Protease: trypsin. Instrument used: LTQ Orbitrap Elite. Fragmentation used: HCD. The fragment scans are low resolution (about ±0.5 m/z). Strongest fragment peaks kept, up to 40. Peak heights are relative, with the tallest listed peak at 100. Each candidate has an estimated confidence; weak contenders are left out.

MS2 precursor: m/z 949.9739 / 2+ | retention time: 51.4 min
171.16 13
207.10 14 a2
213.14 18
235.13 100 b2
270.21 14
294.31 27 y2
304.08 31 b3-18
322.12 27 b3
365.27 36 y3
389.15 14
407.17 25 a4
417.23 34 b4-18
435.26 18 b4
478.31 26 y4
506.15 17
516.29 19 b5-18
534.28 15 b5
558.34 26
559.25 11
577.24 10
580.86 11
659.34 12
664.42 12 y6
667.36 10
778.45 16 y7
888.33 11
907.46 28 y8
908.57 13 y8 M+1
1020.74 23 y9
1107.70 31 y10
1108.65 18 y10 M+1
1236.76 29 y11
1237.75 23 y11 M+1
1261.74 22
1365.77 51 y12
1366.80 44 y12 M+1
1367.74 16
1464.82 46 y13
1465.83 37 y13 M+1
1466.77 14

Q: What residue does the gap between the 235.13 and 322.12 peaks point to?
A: The gap amounts to 86.99; the matching residue is serine (S) at residue mass 87.03.

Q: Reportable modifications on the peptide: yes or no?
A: Yes, record oxidation on M1.

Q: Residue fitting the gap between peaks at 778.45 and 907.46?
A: gap=129.01; residue=glutamate (E); residue mass=129.04

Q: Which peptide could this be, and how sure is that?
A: {"M[Oxidation]SSIVEESIENSVLAFK": "99%"}